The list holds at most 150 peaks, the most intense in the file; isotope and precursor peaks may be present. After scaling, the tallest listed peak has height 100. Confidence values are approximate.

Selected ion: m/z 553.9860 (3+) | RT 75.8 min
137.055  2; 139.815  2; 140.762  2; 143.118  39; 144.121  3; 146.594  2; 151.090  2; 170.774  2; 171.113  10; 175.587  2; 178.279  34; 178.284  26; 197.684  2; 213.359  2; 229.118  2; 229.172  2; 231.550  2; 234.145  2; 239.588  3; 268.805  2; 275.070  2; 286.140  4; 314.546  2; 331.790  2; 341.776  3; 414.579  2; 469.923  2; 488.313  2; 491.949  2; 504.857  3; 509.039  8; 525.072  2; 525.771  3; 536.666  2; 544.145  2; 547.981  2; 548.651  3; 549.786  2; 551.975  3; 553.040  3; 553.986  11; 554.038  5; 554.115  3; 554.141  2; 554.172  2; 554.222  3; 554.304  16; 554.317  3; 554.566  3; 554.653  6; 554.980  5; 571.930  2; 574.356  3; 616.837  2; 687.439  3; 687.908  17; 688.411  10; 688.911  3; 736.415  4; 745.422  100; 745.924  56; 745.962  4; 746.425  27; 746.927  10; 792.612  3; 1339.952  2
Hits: {"GIDGFRLDVINLISK": "probable, 90%"}
Error: +0.4 ppm
Matched intensity: 61%
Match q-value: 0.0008
From protein: Trehalose-6-phosphate hydrolase (treA, P39795)
Taxon: Bacillus subtilis
Observed mass: 1658.936 Da
Stretches of unproven order: G1-I2, G4-V9, N11-I13, S14-K15
Fragment annotation: 143.12: a2, 144.12: a2 isotope, 171.11: b2, 229.12: internal ID, 234.15: y2, 286.14: b3, 547.98: parent-H2O 3+, 553.99: parent 3+, 574.36: y5, 687.44: y6, 687.91: y12 2+, 688.41: y12 2+ isotope, 688.91: y12 2+ 2nd isotope, 736.42: y13-H2O 2+, 745.42: y13 2+, 745.92: y13 2+ isotope, 746.43: y13 2+ 2nd isotope, 746.93: y13 2+ 3rd isotope

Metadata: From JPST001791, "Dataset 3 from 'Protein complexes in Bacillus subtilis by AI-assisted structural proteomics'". Sample from Bacillus subtilis subsp. subtilis str. 168. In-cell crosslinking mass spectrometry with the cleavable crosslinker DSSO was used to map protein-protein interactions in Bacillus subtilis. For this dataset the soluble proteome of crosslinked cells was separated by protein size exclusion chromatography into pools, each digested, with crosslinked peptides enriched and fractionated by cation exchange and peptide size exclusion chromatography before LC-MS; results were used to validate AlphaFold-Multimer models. Conditions of this sample: strain: 168; material: cells, soluble proteome; treatment: in-cell crosslinking with DSSO; extract: crosslinked peptides enriched by cation exchange and size exclusion chromatography. Digested with trypsin. Instrument: Orbitrap Fusion Lumos.